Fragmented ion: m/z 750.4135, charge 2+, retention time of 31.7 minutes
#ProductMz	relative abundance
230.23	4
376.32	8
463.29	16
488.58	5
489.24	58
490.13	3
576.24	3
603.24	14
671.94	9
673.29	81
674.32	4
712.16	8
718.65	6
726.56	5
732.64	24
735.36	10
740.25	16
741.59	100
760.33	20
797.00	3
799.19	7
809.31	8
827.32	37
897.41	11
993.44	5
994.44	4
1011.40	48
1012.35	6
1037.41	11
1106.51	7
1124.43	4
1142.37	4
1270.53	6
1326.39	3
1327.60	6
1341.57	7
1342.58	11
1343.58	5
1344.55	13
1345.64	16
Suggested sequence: (+229.16)-GSDNHSPISK(+229.16)
Confidence: 99%
Next best: n/a
Chemical formula: C58[13C]8H108N16[15N]2O21
Theoretical neutral mass: 1498.8146 Da
Error: -1.4 ppm
Bonds covered: 7 of 9
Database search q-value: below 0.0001
Protein match: Contactin-1 (Cntn1, P12960)
Species: Mus musculus
Neutral mass: 1498.812 Da
Residues the ladder does not order: G1-D3
Fragment annotation:
376.32: y1
463.29: y2
576.24: y3
673.29: y4
760.33: y5
897.41: y6
1011.40: y7
489.24: b3
603.24: b4
740.25: b5
827.32: b6
1037.41: b8
1124.43: b9
993.44: y7-H2O
809.31: b6-H2O
1106.51: b9-H2O
741.59: precursor-H2O++
490.13: b3 13C
674.32: y4 13C
1012.35: y7 13C

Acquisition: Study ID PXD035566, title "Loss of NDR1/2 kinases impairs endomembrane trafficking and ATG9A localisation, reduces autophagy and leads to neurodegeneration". The sample is from Mus musculus. Sample details: strain: C57BL/6J background; material: hippocampus; time: postnatal day 20; extract: total proteome (phospho-enrichment flow-through), high-pH reversed-phase fraction; tmt mix: 5 control and 5 Ndr1/2 double knockout hippocampi; fraction: high-pH fraction 4. The peptides result from digestion with trypsin. Data were collected with CID fragmentation on Orbitrap Eclipse. Fragment m/z values are accurate only to about 0.5.